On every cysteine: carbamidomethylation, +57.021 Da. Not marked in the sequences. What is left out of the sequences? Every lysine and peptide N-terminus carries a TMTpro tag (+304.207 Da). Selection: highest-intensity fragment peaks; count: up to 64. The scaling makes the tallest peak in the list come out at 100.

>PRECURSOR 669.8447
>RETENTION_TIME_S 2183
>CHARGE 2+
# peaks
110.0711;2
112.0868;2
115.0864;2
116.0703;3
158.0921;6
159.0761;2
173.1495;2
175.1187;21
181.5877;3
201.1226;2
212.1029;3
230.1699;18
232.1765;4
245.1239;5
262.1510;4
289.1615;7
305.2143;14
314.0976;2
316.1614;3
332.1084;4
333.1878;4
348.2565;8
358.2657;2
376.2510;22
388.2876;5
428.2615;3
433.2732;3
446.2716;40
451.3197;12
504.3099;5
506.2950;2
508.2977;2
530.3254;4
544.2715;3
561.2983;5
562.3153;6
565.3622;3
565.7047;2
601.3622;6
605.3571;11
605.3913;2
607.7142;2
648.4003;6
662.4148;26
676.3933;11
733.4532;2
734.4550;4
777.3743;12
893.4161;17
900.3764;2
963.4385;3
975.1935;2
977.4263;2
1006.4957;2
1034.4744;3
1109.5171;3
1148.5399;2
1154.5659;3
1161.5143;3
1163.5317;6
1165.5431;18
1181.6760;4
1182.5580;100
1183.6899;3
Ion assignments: 175.1187 -> y1; 262.1510 -> y2; 333.1878 -> y3; 446.2716 -> y4; 561.2983 -> y5; 777.3743 -> y7; 963.4385 -> y9; 376.2510 -> b1; 433.2732 -> b2; 562.3153 -> b3; 893.4161 -> b6; 1006.4957 -> b7; 158.0921 -> y1-NH3; 245.1239 -> y2-NH3; 316.1614 -> y3-NH3; 428.2615 -> y4-H2O; 544.2715 -> y5-NH3; 348.2565 -> a1; 314.0976 -> int SED-H2O; 332.1084 -> int SED; 112.0868 -> imm. R-NH3; 305.2143 -> intact tag
Proposed peptide: AGESEDLASR
Reliability: 99%
Molecular formula: C48[13C]7H92N14[15N]2O22 | Mass error: +0.1 ppm | Cleavages seen: 8 of 9 | Protein match: Golgin subfamily A member 2 (Golga2, Q921M4) | Protein's organism: Mus musculus | Measured neutral mass: 1337.675 Da | Order not shown by the fragments: S4-E5
Probable second peptide in the scan: AQTAPNK, 2+, precursor 669.41. Ions: 451.3197 -> y1; 504.3099 -> b2; 565.3622 -> y2; 605.3571 -> b3; 662.4148 -> y3; 676.3933 -> b4; 733.4532 -> y4

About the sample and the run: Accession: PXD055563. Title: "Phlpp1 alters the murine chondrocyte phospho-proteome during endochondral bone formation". Sample from Mus musculus. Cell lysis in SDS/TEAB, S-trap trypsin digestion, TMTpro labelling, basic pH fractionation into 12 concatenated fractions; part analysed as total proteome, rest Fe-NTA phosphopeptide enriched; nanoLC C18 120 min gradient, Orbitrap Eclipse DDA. Sample conditions: material: chondrocytes; extract: total protein (unenriched); fraction: 06. The proteins were cleaved with trypsin.